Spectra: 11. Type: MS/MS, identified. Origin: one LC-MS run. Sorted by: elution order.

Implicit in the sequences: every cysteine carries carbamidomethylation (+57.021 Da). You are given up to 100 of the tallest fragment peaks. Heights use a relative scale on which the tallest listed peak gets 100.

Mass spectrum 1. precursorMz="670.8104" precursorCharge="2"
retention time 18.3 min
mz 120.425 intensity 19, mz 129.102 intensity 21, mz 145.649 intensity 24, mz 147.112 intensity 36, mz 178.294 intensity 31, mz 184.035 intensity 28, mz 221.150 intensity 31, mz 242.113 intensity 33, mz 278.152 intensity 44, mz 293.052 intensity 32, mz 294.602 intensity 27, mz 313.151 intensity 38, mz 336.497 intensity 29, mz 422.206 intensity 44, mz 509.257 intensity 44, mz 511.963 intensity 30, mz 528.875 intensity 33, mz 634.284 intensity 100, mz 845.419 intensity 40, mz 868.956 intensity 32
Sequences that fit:
- TGTATM[Oxidation]KPDGSMK (prob. 0.90)
Mass error: -3.7 ppm; Species: Flavobacterium johnsoniae; Order not fixed by the main ion series: T1-K7, P8-D9, G10-S11
Annotation: 129.102 (y1-H2O+), 147.112 (y1+), 242.113 (b3-H2O+), 278.152 (y2+), 313.151 (b4-H2O+), 422.206 (y4+), 634.284 (y6+), 845.419 (y8-CH4SO+)

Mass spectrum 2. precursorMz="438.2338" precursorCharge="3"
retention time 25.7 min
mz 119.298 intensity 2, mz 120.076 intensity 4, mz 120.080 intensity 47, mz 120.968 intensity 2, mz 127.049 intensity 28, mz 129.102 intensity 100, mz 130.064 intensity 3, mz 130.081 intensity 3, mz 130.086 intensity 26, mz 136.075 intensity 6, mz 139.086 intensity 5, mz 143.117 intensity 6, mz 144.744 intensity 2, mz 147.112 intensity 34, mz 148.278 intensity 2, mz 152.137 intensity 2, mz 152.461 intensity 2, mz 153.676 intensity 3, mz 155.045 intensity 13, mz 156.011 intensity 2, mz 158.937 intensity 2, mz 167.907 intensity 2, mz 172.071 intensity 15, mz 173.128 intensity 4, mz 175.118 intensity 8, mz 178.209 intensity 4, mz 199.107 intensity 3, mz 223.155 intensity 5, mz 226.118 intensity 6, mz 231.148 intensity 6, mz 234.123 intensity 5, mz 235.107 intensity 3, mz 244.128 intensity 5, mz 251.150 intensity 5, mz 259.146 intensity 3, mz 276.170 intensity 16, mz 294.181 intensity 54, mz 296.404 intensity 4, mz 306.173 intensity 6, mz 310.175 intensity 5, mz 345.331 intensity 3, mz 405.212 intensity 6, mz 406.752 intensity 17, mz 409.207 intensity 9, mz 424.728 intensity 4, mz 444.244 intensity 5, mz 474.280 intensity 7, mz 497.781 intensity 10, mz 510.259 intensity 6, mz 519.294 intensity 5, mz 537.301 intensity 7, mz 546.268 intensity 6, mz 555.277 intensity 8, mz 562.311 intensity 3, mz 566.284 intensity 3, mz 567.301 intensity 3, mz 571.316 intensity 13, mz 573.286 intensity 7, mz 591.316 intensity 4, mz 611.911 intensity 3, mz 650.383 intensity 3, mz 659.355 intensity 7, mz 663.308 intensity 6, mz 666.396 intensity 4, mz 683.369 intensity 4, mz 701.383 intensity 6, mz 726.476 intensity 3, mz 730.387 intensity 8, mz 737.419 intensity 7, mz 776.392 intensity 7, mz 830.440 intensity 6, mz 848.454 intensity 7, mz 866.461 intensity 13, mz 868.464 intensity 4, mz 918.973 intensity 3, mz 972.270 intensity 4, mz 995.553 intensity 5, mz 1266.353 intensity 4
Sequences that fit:
- GNFKESLKDFK (prob. 0.99)
Mass error: -2.1 ppm; Species: Flavobacterium johnsoniae; Order not fixed by the main ion series: G1-N2
Annotation: 120.080 (Imm-F), 129.102 (y1-H2O+), 130.086 (y1-NH3+), 147.112 (y1+), 155.045 (b2-NH3+), 172.071 (b2+), 244.128 (internal KD), 276.170 (y2-H2O+), 294.181 (y2+), 405.212 (internal FKE), 409.207 (y3+), 424.728 (y7-H2O++), 444.244 (internal SLKD), 497.781 (y8++), 510.259 (b9++), 519.294 (y4-H2O+), 537.301 (y4+), 562.311 (y9-H2O++), 571.316 (y9++), 650.383 (y5+), 663.308 (b6+), 737.419 (y6+), 776.392 (b7+), 848.454 (y7-H2O+), 866.461 (y7+)

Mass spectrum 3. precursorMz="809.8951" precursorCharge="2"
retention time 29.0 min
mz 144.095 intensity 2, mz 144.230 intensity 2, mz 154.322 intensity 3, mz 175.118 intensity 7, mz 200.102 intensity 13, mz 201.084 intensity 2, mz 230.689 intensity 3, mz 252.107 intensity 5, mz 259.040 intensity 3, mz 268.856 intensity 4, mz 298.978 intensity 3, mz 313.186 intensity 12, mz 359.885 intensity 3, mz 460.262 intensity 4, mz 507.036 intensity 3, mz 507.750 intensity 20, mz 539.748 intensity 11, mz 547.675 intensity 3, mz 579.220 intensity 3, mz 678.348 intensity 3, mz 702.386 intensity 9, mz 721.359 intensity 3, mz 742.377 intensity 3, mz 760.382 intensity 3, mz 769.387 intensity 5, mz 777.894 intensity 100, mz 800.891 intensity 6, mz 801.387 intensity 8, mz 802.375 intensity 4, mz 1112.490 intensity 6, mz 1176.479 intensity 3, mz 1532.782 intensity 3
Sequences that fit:
- AQLLDNM[Oxidation]DLERER (prob. 0.99)
Mass error: -1.5 ppm; Species: Flavobacterium johnsoniae; Order not fixed by the main ion series: A1-Q2, L4-D5, N6-M7, L9-E10, R11-E12
Annotation: 175.118 (y1+), 200.102 (b2+), 313.186 (b3+), 460.262 (y3+), 507.750 (y8-CH4SO++), 539.748 (y8++), 702.386 (y5+), 777.894 (prec-CH4SO++), 800.891 (prec-H2O++), 801.387 (prec-NH3++), 802.375 (b7+)

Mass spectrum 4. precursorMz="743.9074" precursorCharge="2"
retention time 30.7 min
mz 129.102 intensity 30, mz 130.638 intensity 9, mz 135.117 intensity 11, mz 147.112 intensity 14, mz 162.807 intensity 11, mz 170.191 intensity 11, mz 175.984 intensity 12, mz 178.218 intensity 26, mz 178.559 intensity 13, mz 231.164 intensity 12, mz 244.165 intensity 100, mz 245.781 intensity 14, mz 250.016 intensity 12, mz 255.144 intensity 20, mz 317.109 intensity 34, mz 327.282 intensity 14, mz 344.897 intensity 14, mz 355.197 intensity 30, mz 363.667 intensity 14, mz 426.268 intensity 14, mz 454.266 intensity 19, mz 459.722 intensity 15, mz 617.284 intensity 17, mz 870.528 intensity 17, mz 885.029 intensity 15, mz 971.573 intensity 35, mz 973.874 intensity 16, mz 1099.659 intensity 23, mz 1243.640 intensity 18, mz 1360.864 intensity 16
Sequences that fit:
- SNDAKTITVALEPK (prob. 0.90)
Mass error: -2.4 ppm; Species: Flavobacterium johnsoniae; Order not fixed by the main ion series: S1-D3, I7-E12
Annotation: 129.102 (y1-H2O+), 147.112 (y1+), 244.165 (y2+), 317.109 (b3+), 355.197 (y3-H2O+), 617.284 (b6+), 870.528 (y8+), 971.573 (y9+), 1099.659 (y10+), 1243.640 (b12+)

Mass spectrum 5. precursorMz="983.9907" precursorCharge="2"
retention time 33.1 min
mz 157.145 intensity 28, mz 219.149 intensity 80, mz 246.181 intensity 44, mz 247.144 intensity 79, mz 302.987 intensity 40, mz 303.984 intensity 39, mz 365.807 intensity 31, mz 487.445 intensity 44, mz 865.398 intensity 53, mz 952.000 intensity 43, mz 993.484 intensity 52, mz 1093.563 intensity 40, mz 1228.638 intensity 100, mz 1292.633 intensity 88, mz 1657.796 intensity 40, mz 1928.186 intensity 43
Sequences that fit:
- FVANSGVAEVKLEM[Oxidation]DDVK (prob. 0.90)
Mass error: -2.5 ppm; Species: Flavobacterium johnsoniae; Order not fixed by the main ion series: F1-V2, A3-V7, A8-V10, L12-D16, V17-K18
Annotation: 219.149 (a2+), 246.181 (y2+), 247.144 (b2+), 865.398 (y7+), 993.484 (y8+), 1228.638 (y11-CH4SO+), 1292.633 (y11+), 1657.796 (b16-CH4SO+)

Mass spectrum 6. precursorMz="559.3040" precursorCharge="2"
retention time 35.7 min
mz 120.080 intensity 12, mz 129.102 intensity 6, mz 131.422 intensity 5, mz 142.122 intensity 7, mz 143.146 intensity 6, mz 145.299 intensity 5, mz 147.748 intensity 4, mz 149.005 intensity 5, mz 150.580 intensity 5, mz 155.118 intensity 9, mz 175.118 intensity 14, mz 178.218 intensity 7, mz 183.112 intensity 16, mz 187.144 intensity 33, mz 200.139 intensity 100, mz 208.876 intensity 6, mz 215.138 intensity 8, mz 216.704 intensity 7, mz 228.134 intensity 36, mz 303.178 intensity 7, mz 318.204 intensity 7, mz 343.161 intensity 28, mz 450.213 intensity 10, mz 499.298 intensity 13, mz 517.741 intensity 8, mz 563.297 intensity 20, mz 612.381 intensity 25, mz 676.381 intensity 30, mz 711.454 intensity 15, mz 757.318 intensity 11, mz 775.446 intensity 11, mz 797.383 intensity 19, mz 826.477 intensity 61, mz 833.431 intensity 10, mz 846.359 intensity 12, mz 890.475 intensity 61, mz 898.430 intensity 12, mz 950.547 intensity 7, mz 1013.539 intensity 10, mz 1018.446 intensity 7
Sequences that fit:
- NIDVILM[Oxidation]QR (prob. 0.99)
Mass error: -2.4 ppm; Species: Flavobacterium johnsoniae; Order not fixed by the main ion series: N1-I2
Annotation: 175.118 (y1+), 200.139 (a2+), 228.134 (b2+), 303.178 (y2+), 343.161 (b3+), 450.213 (y3+), 499.298 (y4-CH4SO+), 563.297 (y4+), 612.381 (y5-CH4SO+), 676.381 (y5+), 711.454 (y6-CH4SO+), 775.446 (y6+), 826.477 (y7-CH4SO+), 890.475 (y7+)

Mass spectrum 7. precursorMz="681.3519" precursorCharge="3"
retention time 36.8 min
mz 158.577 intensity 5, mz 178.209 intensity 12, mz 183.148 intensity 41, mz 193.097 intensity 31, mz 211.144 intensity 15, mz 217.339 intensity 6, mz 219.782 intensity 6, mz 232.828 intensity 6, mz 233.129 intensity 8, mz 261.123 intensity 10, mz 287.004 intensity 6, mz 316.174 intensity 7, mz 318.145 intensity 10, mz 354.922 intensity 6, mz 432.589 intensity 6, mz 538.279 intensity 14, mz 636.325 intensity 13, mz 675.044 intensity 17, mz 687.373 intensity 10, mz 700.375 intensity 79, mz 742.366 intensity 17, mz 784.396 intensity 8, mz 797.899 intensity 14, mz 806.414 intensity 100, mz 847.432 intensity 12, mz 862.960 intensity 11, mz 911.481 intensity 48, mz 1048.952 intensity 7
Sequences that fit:
- GYPIPDWRQLEGTPERK (prob. 0.90)
Mass error: -2.1 ppm; Species: Flavobacterium johnsoniae; Order not fixed by the main ion series: G1-Y2, P5-D6, W7-E11, G12-K17
Annotation: 183.148 (internal PI-CO), 193.097 (a2+), 211.144 (internal PI), 233.129 (internal YP-CO), 261.123 (internal YP), 318.145 (b3+), 687.373 (y6+), 700.375 (y11++), 797.899 (y13-NH3++), 806.414 (y13++), 862.960 (y14++), 911.481 (y15++)

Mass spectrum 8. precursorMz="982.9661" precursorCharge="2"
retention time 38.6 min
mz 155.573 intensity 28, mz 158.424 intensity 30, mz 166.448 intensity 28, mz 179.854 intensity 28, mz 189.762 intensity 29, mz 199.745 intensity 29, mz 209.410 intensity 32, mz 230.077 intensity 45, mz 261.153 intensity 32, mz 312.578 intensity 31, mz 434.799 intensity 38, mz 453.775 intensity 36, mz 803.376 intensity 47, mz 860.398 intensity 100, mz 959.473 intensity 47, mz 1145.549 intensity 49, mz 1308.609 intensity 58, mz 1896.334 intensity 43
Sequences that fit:
- INDNLSYWVGGNFSHNK (prob. 0.90)
Mass error: -0.0 ppm; Species: Flavobacterium johnsoniae; Order not fixed by the main ion series: I1-S6, G11-H15, N16-K17
Annotation: 230.077 (internal ND), 261.153 (y2+), 803.376 (y7+), 860.398 (y8+), 959.473 (y9+), 1145.549 (y10+), 1308.609 (y11+)

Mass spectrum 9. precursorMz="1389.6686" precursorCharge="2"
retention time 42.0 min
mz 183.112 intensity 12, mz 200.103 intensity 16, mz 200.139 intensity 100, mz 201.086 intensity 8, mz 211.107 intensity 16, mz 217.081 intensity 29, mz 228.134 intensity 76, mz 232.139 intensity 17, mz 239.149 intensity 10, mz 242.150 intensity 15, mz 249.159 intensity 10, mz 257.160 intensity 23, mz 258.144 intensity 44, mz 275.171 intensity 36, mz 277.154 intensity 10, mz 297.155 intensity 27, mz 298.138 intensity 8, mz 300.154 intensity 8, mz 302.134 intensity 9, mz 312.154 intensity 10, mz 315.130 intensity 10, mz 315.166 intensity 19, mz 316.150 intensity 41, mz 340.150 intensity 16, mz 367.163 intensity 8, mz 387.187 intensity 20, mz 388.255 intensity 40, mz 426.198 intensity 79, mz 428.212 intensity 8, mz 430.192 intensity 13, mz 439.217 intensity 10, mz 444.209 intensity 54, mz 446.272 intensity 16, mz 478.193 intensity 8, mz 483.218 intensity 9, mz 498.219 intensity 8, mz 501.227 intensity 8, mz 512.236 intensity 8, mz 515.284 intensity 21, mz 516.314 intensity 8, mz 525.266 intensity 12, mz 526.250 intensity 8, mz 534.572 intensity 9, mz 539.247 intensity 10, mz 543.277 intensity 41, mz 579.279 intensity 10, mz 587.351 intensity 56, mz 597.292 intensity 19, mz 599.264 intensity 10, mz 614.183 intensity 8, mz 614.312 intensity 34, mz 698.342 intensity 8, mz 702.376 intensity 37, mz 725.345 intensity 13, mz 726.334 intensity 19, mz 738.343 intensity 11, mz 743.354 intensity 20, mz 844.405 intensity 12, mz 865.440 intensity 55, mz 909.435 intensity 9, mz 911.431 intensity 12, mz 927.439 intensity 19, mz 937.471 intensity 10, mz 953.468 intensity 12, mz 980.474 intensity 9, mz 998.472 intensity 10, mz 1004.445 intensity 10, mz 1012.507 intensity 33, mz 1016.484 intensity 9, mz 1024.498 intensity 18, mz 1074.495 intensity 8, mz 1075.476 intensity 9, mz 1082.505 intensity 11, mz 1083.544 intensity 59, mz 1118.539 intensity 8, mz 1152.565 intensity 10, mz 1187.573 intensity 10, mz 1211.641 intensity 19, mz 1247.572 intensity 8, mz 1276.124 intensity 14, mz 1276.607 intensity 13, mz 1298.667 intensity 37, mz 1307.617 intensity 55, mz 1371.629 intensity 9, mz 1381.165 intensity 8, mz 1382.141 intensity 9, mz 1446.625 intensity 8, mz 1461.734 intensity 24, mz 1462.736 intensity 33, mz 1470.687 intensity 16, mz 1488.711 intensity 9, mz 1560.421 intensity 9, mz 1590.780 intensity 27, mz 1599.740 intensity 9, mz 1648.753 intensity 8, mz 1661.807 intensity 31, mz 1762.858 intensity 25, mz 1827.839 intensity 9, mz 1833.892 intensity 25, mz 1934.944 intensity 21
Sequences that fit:
- NISEVAETTATAEYSKAFYDAQIQK (prob. 0.99)
Mass error: -6.1 ppm; Species: Flavobacterium johnsoniae; Order not fixed by the main ion series: N1-I2, Q24-K25
Annotation: 200.103 (internal AQ), 200.139 (a2+), 201.086 (internal AE), 211.107 (b2-NH3+), 217.081 (internal SE), 228.134 (b2+), 242.150 (internal QI), 257.160 (y2-H2O+), 258.144 (y2-NH3+), 275.171 (y2+), 297.155 (b3-H2O+), 298.138 (b3-NH3+), 300.154 (internal EVA), 302.134 (internal AET), 315.130 (internal DAQ), 315.166 (b3+), 316.150 (internal SEV), 387.187 (internal SEVA), 388.255 (y3+), 426.198 (b4-H2O+), 428.212 (internal DAQI), 444.209 (b4+), 478.193 (internal YDAQ), 515.284 (a5+), 516.314 (y4+), 525.266 (b5-H2O+), 526.250 (b5-NH3+), 543.277 (b5+), 587.351 (y5+), 597.292 (b6-NH3+), 614.312 (b6+), 702.376 (y6+), 725.345 (b7-H2O+), 726.334 (b7-NH3+), 743.354 (b7+), 844.405 (b8+), 865.440 (y7+), 927.439 (b9-H2O+), 998.472 (b10-H2O+), 1012.507 (y8+), 1016.484 (b10+), 1083.544 (y9+), 1118.539 (y20++), 1211.641 (y10+), 1298.667 (y11+), 1307.617 (b24-H2O++), 1381.165 (prec-NH3++), 1461.734 (y12+), 1462.736 (y12+ iso1), 1590.780 (y13+), 1661.807 (y14+), 1762.858 (y15+), 1833.892 (y16+), 1934.944 (y17+)

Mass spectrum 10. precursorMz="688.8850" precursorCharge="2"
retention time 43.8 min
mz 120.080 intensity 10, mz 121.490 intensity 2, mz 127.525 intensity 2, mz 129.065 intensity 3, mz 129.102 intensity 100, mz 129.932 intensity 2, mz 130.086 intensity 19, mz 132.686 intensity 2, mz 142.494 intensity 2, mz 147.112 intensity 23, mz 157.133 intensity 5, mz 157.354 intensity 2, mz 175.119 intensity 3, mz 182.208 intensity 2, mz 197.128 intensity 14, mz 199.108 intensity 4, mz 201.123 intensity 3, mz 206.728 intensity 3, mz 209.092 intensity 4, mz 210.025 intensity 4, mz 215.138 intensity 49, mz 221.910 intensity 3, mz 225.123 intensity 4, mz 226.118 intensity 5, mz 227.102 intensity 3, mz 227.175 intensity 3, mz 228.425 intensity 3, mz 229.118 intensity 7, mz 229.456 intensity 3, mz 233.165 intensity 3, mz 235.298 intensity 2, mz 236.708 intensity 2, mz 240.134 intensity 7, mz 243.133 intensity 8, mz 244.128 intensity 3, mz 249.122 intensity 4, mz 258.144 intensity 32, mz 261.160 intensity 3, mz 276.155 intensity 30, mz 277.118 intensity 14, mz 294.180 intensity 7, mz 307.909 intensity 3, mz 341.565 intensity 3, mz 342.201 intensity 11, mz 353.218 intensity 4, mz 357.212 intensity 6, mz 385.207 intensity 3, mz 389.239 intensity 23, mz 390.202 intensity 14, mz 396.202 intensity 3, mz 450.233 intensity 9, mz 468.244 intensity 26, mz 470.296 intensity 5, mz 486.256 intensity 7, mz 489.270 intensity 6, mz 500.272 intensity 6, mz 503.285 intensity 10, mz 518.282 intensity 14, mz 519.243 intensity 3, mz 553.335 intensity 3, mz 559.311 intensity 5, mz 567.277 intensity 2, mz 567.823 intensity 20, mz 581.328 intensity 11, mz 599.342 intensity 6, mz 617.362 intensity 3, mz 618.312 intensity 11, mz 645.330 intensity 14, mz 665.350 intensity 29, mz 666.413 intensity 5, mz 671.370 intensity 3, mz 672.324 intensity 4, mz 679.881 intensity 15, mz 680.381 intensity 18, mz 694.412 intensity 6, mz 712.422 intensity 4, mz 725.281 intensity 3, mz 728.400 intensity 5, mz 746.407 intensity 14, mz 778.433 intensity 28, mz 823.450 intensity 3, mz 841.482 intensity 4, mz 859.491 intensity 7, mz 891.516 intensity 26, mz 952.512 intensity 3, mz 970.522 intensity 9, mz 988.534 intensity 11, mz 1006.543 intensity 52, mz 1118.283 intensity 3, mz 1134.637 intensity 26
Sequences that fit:
- EIKDLLFEIEK (prob. 0.99)
Mass error: -3.2 ppm; Species: Flavobacterium johnsoniae; Order not fixed by the main ion series: E1-I2
Annotation: 120.080 (Imm-F), 129.102 (y1-H2O+), 130.086 (y1-NH3+), 147.112 (y1+), 201.123 (internal DL-CO), 215.138 (a2+), 225.123 (b2-H2O+), 227.175 (internal LL), 229.118 (internal DL), 233.165 (internal LF-CO), 243.133 (b2+), 244.128 (internal KD), 249.122 (internal FE-CO), 258.144 (y2-H2O+), 261.160 (internal LF), 276.155 (y2+), 277.118 (internal FE), 342.201 (internal DLL), 353.218 (b3-H2O+), 357.212 (internal IKD), 389.239 (y3+), 390.202 (internal LFE), 468.244 (b4-H2O+), 470.296 (internal IKDL), 486.256 (b4+), 489.270 (internal DLLF), 500.272 (y4-H2O+), 503.285 (internal LLFE), 518.282 (y4+), 519.243 (internal FEIE), 559.311 (y9-NH3++), 567.823 (y9++), 581.328 (b5-H2O+), 599.342 (b5+), 665.350 (y5+), 679.881 (prec-H2O++), 680.381 (prec-H2O++ iso1), 694.412 (b6-H2O+), 712.422 (b6+), 778.433 (y6+), 841.482 (b7-H2O+), 859.491 (b7+), 891.516 (y7+), 970.522 (b8-H2O+), 988.534 (b8+), 1006.543 (y8+), 1134.637 (y9+)

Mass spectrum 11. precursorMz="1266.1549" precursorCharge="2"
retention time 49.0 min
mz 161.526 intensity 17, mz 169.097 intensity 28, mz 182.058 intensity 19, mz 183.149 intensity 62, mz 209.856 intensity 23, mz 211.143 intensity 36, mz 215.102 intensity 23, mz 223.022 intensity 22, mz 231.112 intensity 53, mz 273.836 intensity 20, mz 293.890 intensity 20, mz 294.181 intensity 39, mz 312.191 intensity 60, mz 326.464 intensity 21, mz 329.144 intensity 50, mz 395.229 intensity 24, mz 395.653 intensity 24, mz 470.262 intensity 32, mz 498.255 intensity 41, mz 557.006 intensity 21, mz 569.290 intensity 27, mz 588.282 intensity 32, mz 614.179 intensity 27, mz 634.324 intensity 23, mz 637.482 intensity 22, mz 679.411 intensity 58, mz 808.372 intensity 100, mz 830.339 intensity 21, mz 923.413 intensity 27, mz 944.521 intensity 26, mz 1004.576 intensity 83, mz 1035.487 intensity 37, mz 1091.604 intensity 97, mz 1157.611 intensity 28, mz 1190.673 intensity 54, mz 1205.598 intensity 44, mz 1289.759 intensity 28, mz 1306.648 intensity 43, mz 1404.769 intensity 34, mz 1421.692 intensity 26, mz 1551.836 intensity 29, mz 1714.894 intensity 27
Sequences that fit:
- FTAPITGEYFDVVSPIDGKVFTK (prob. 0.90)
Mass error: -1.7 ppm; Species: Flavobacterium johnsoniae; Order not fixed by the main ion series: F1-E8, D11-V12, P15-D17, G18-V20, F21-K23
Annotation: 231.112 (b2-H2O+), 294.181 (internal PIT-H2O), 312.191 (internal PIT), 395.229 (y3+), 498.255 (internal PITGE), 679.411 (y6+), 1004.576 (y9+), 1091.604 (y10+), 1190.673 (y11+), 1404.769 (y13+), 1551.836 (y14+), 1714.894 (y15+)

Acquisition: Organism of origin: Flavobacterium johnsoniae UW101. Recorded for this sample: strain: UW101; extract: SDS-PAGE gel bands, trypsin digest. Protease used: trypsin. Run on Orbitrap Fusion Lumos.